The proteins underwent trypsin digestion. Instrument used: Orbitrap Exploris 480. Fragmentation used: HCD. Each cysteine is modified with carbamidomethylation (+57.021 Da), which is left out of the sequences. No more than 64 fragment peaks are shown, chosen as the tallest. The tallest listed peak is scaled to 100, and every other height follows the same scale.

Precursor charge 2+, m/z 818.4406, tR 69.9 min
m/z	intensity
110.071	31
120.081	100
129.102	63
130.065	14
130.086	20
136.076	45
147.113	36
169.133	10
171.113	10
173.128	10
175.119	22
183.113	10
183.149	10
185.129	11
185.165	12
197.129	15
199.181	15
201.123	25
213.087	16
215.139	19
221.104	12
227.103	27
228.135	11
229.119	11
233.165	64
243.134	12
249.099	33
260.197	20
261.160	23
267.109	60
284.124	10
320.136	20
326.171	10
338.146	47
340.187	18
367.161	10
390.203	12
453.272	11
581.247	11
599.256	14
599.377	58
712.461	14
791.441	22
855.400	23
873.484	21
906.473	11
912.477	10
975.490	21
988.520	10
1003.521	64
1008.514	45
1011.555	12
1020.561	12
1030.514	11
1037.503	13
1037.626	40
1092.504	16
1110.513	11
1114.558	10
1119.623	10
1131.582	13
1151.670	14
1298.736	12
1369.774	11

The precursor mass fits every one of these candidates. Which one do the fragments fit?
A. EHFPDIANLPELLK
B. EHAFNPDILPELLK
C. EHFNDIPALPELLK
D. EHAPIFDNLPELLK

Final answer: B, EHAFNPDILPELLK. Series b and y, matched ions: 7 for A, 12 for B, 7 for C and 9 for D.

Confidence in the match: 0.99
Assignments:
120.081 imm. F
129.102 y1-H2O
267.109 b2
599.377 y5
338.146 b3
1037.626 y9
147.113 y1
249.099 b2-H2O
110.071 imm. H
130.086 y1-NH3
320.136 b3-H2O
260.197 y2
340.187 internal-LPE
712.461 y6
1151.670 y10
599.256 b5
1037.503 b9
1298.736 y11
1369.774 y12
581.247 b5-H2O
453.272 internal-ILPE
326.171 internal-PDI